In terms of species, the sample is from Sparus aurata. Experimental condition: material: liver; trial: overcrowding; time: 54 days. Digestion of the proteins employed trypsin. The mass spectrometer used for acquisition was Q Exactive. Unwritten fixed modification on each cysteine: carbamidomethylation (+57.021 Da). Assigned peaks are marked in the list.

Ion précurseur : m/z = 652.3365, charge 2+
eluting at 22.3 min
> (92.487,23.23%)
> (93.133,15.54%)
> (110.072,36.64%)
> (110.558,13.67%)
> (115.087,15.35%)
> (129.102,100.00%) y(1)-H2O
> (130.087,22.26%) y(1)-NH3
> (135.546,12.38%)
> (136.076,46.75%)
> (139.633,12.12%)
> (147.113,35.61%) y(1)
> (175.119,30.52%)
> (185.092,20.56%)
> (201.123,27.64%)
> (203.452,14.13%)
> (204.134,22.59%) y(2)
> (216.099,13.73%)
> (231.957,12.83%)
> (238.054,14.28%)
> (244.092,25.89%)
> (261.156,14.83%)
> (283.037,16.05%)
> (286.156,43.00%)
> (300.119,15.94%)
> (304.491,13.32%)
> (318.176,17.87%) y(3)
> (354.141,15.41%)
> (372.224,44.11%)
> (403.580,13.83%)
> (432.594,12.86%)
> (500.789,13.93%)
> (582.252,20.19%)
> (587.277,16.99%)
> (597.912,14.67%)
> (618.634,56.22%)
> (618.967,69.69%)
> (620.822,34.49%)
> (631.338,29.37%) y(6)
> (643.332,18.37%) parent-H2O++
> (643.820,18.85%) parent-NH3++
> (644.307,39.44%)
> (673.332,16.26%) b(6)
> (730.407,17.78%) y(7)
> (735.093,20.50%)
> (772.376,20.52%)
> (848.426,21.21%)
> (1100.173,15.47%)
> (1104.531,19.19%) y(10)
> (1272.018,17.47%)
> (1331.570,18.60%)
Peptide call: KAENMVIEANGK [0.99]
Modified residues: none | Elemental formula: C54H94N16O19S | Calculated monoisotopic mass: 1302.6602 Da | Error: -1.3 ppm | Intensity explained: 26% | Bond coverage: 6 of 11 | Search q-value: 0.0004 | Source protein: Hydroxy-delta-5-steroid dehydrogenase, 3 beta- and steroid delta-isomerase (HSD3B7, A0A671Y9V7) | Protein positions: 163-174 | Organism: Sparus aurata